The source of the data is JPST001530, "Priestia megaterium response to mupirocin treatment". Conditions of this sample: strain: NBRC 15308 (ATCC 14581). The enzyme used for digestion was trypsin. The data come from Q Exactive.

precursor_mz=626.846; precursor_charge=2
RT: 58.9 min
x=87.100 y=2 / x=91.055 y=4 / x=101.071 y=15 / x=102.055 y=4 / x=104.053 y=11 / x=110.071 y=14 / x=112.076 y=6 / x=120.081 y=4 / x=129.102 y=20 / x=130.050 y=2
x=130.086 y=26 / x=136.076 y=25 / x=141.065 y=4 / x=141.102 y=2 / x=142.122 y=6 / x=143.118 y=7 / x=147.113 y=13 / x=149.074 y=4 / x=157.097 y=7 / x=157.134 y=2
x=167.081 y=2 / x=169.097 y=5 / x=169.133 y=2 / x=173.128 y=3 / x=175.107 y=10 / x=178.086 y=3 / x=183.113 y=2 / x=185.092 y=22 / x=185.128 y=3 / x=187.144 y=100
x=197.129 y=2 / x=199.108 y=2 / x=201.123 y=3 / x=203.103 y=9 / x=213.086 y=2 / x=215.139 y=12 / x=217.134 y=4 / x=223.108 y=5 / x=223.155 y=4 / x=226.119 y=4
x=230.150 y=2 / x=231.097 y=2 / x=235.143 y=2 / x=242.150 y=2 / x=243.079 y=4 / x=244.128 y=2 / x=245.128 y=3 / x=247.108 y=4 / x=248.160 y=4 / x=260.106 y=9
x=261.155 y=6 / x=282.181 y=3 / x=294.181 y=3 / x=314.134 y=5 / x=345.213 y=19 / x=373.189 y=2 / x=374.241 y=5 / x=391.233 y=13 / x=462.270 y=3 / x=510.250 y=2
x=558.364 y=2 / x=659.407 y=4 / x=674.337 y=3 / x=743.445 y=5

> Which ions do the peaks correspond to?
| m/z | ion |
|---|---|
| 130.086 | y1-NH3+ |
| 136.076 | immonium Y |
| 185.092 | b2-H2O+ |
| 129.102 | y1-H2O+ |
| 147.113 | y1+ |
| 175.107 | a2+ |
| 203.103 | b2+ |
| 261.155 | y2+ |
| 314.134 | b3-H2O+ |
| 374.241 | y3+ |
| 659.407 | y6+ |
| 102.055 | immonium E |
| 558.364 | y5+ |
| 244.128 | y2-NH3+ |

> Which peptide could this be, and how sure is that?
1. TTEYVTAILNK | 0.99

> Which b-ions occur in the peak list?
b2.

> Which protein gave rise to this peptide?
ABC-2 transporter family protein (BG04_3513, A0A0B6AP46), residues 125 to 135.